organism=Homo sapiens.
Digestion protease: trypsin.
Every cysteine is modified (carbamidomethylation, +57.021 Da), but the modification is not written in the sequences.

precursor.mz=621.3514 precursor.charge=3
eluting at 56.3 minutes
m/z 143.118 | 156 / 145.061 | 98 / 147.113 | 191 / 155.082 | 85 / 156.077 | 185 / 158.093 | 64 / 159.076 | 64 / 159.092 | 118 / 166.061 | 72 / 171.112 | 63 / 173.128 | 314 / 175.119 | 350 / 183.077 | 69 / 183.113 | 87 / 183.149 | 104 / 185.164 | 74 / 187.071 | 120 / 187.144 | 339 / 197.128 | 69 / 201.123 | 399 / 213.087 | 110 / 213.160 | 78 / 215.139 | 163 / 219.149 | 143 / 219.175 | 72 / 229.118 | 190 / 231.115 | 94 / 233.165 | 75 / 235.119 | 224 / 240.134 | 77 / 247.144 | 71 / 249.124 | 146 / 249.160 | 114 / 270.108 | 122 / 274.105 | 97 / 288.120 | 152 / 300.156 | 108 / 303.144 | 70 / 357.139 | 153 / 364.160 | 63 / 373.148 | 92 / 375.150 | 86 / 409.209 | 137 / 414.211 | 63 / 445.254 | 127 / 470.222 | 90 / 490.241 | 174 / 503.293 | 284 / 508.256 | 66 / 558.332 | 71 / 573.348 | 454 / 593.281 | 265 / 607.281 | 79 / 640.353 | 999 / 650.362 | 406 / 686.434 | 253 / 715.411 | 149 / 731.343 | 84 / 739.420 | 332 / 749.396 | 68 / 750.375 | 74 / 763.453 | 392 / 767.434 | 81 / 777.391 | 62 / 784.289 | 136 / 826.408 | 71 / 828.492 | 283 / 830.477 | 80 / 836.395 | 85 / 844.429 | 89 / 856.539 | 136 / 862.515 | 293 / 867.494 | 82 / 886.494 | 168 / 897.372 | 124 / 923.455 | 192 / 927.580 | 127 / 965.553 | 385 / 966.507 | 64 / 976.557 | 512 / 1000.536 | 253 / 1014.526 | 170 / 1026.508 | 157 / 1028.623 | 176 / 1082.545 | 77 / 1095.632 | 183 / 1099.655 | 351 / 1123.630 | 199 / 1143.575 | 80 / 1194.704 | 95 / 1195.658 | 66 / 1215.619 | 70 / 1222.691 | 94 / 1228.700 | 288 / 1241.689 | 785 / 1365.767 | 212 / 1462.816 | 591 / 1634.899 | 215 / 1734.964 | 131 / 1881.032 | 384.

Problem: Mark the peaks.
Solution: 158.09 = y1-17; 175.12 = y1; 503.29 = y4; 640.35 = y5; 650.36 = b6; 739.42 = y6; 763.45 = b7; 862.52 = b8; 886.49 = y7; 976.56 = b9; 1000.54 = y8; 1095.63 = a10; 1123.63 = b10; 1194.70 = a11; 1195.66 = y10-17; 1222.69 = b11

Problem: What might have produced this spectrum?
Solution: APIRPDIVNFVHTNLR
Reliability: near certain